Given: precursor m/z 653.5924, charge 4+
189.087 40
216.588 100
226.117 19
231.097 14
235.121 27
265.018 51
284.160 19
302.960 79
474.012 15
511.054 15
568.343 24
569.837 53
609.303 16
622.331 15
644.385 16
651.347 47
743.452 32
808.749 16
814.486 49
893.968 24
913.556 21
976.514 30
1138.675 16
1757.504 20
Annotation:
  644.385 y5
  743.452 y6
  814.486 y7
  913.556 y8
  1138.675 y10
  569.837 y10²⁺
  976.514 y17²⁺
  651.347 y17³⁺
  189.087 b2
  284.160 b3-H2O
  226.117 internal PQ
  231.097 internal TE
  235.121 internal PH
First choice: TSLDSGVPHYSVTEPQVAVNKINR (very likely, 90%)
Modified residues: none; Molecular formula: C113H183N33O38; Calculated mass: 2610.3402 Da; Bond coverage: 7 of 23; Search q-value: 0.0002; Protein: DBF4-type zinc finger-containing protein 2 (ZDBF2, Q9HCK1); Protein's organism: Homo sapiens; Observed mass: 2610.340 Da

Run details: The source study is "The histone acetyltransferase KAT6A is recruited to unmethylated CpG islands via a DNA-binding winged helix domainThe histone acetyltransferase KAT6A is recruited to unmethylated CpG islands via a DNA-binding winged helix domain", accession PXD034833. Derived from Homo sapiens. The sample: strain: HEK293; material: cells; extract: FLAG immunoprecipitation. enzyme=trypsin. Setup: Q Exactive HF, HCD.